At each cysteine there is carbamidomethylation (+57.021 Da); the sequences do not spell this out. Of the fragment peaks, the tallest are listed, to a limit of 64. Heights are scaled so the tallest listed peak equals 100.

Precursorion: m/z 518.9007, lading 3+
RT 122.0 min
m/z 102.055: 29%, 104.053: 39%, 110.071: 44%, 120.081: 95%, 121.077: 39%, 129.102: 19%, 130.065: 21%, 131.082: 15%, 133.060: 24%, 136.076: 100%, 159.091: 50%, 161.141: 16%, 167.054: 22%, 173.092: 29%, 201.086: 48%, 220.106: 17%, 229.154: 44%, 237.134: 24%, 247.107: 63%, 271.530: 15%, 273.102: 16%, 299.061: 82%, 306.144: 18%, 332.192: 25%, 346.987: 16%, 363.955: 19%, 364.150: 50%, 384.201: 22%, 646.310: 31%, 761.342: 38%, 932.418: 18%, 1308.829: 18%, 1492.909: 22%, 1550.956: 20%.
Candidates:
1. AEYIWMDGQEGQK: 0.90
Modifications: none | Molecular formula: C68H99N17O23S | Calculated mass: 1553.6820 Da | Explained intensity: 40% | Cleavages seen: 5 of 12 | Neutral mass: 1553.680 Da
Ion assignments: y3 = 332.19, y6 = 646.31, y7 = 761.34, b2 = 201.09, b3 = 364.15, y1-18 = 129.10, a2 = 173.09, immonium E = 102.06, immonium M = 104.05, immonium Y = 136.08, immonium W = 159.09

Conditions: Sample origin: Physcomitrium patens. The protease used was trypsin. Spectra from Q Exactive, fragmentation method HCD.